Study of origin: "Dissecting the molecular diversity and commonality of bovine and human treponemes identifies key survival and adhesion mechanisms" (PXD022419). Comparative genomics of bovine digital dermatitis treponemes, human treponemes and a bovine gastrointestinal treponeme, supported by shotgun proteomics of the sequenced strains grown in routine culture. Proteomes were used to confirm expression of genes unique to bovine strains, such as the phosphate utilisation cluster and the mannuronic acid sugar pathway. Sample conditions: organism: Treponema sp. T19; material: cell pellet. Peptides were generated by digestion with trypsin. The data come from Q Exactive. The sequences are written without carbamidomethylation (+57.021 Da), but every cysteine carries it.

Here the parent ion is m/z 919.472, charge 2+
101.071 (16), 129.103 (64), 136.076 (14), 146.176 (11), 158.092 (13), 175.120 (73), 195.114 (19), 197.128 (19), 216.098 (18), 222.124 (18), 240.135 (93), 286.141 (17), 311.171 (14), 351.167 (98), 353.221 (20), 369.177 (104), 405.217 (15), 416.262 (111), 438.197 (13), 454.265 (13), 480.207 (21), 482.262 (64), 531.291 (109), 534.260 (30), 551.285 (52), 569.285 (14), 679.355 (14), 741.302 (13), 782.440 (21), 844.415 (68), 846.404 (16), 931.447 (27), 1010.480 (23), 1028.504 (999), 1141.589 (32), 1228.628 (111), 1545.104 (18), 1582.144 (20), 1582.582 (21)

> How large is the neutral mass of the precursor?
1836.929 Da; that is (m/z − 1.00728) times 2.

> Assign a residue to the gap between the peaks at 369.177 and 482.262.
Here the gap is 113.085, a match for leucine or isoleucine (L/I) with its residue mass of 113.084.

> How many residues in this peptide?
16 residues.

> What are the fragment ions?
{"y(1)": 175.120, "y(3)": 416.262, "y(4)": 531.291, "y(7)": 844.415, "y(8)": 931.447, "y(9)": 1028.504, "y(10)": 1141.589, "y(11)": 1228.628, "b(2)": 240.135, "b(3)": 369.177, "b(4)": 482.262, "y(1)-17": 158.092, "b(2)-18": 222.124, "b(3)-18": 351.167, "a(4)": 454.265, "internal QS": 216.098, "internal SPT": 286.141, "Q immonium": 101.071}

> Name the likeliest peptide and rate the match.
(-17.03)-QKELQSIPSPTDDQIR (prob. 0.99)